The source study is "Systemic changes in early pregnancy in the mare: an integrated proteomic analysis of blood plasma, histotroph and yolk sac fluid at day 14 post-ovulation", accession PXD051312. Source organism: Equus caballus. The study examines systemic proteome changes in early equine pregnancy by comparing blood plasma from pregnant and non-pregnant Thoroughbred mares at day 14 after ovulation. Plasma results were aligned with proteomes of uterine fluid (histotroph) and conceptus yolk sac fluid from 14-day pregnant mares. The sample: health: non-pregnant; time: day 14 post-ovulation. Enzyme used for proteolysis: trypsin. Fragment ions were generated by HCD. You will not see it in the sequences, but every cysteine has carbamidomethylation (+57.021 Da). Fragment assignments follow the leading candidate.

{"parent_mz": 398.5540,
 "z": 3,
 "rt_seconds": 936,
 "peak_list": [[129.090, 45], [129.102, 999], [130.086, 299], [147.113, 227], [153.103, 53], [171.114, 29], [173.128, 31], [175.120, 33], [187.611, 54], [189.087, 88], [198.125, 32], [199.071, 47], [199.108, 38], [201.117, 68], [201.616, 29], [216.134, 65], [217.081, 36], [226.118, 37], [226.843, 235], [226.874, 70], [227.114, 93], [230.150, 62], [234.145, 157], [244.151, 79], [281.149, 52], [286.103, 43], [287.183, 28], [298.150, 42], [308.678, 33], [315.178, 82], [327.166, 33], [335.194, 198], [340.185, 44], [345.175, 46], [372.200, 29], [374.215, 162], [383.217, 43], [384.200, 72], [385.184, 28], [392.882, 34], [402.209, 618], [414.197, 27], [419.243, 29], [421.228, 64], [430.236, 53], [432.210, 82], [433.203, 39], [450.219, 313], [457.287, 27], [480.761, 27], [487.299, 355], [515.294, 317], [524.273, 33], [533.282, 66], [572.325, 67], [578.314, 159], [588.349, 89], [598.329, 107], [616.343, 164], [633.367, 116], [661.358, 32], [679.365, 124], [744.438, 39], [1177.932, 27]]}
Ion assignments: 147.113: y1 | 234.145: y2 | 335.194: y3 | 450.219: y4 | 578.314: y5 | 679.365: y6 | 340.185: y6++ | 315.178: b3 | 402.209: b4 | 515.294: b5 | 616.343: b6 | 308.678: b6++ | 744.438: b7 | 430.236: b8++ | 480.761: b9++ | 524.273: b10++ | 129.102: y1-H2O | 130.086: y1-NH3 | 216.134: y2-H2O | 432.210: y4-H2O | 281.149: y5-NH3++ | 661.358: y6-H2O | 227.114: b2-NH3 | 298.150: b3-NH3 | 384.200: b4-H2O | 385.184: b4-NH3 | 598.329: b6-H2O | 421.228: b8-H2O++ | 287.183: a3 | 374.215: a4 | 487.299: a5 | 588.349: a6 | 392.882: precursor-NH3+++ | 189.087: int TS | 199.071: int DT-H2O | 217.081: int DT | 230.150: int TK | 327.166: int TKD-H2O | 345.175: int TKD
Suggested sequence: SRASITKDTSK (confidence 99%)
PTMs: none
Chemical formula: C48H88N16O19
Calculated monoisotopic mass: 1192.6412 Da
Mass error: -0.8 ppm
Explained intensity: 80%
Precursor neutral mass: 1192.640 Da